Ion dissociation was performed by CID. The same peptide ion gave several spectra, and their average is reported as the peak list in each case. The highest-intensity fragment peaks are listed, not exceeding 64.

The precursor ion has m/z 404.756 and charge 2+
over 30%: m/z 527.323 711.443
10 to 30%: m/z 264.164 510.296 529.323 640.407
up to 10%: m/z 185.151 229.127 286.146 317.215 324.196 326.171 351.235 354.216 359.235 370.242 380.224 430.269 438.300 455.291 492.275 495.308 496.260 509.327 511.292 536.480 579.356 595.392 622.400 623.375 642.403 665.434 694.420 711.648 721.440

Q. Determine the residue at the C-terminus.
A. Arginine (R).

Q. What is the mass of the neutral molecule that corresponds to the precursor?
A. It comes to 807.497 Da, via (m/z − 1.00728) × 2.

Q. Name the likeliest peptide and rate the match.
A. PALPALAR
Estimated confidence: 99%

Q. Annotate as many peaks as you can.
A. 359.235 (y3) | 430.269 (y4) | 527.323 (y5) | 264.164 (y5 2+) | 640.407 (y6) | 711.443 (y7) | 229.127 (y2-NH3) | 510.296 (y5-NH3) | 623.375 (y6-NH3) | 694.420 (y7-NH3) | 511.292 (y5-NH3 iso1)

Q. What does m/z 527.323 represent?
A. Assignment for m/z 527.323: y5, i.e. the last 5 residues (PALAR), charge 1+.